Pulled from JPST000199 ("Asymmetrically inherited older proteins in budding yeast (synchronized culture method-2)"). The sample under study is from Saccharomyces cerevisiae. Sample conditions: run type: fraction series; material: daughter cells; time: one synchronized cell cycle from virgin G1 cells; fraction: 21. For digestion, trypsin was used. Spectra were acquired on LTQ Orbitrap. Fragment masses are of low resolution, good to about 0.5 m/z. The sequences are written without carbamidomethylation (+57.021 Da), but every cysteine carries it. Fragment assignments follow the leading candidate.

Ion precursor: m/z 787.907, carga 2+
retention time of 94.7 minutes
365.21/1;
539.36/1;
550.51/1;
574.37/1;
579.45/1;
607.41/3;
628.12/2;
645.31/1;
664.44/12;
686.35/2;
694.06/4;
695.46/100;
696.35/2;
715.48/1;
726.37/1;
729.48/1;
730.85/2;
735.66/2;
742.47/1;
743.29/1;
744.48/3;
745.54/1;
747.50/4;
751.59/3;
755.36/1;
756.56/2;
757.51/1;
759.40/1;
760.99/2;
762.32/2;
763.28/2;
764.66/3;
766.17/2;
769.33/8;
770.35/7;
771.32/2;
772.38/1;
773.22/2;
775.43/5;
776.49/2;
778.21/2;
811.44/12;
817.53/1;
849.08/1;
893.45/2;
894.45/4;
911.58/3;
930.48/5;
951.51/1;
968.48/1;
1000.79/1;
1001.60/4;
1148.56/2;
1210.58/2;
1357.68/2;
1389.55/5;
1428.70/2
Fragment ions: y(9) 930.48, y(11) 1148.56, y(14) 1389.55, y(14) 2+ 695.46, y(15) 2+ 730.85, y(14)-H2O 2+ 686.35
First choice: NAPGSFALFGGNAFAK[Label:13C(6)]
Confidence in the match: 85%
Alternatives: anything else (prob. 15%)
Formula: C67[13C]6H105N19O20; Backbone bonds with an ion: 4 of 15; Protein's organism: Saccharomyces cerevisiae; Measured neutral mass: 1573.799 Da; Order not shown by the fragments: P3-S5, F6-A7, L8-K16